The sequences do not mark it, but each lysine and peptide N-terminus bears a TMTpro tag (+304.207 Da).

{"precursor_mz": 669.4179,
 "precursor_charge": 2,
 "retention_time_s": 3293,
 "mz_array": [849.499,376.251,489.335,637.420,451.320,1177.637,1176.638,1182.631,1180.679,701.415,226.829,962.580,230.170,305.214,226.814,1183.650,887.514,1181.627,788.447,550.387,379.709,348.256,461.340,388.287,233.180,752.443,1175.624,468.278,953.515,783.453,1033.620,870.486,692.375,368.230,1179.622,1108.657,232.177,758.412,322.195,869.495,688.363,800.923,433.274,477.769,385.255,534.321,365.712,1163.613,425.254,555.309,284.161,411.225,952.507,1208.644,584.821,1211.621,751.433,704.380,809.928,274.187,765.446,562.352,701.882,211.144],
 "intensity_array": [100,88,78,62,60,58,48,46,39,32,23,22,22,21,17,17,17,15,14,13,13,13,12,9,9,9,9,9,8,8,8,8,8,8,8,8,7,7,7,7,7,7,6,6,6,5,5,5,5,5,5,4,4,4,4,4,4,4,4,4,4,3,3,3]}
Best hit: ALPDSVK
Probability correct: 0.99
Modified residues: only the fixed ones; Elemental formula: C48[13C]14H106N10[15N]4O17; Intensity explained: 51%; Cleavages seen: 6 of 6; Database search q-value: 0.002; Taxon: Bdellovibrio bacteriovorus; Neutral mass: 1336.821 Da
Peak identities: 451.320 [y1] | 550.387 [y2] | 637.420 [y3] | 752.443 [y4] | 849.499 [y5] | 425.254 [y5++] | 962.580 [y6] | 376.251 [b1] | 489.335 [b2] | 701.415 [b4] | 788.447 [b5] | 887.514 [b6] | 348.256 [a1] | 461.340 [a2] | 211.144 [internal-LP] | 305.214 [cleaved tag]

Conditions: The specimen is from Bdellovibrio bacteriovorus HD100. Experimental condition: strain: HD100 and K-12 MG1655; material: cell pellet; genotype: wild type; medium: Ca/HEPES buffer. The digestion used trypsin. The data come from Orbitrap Fusion Lumos.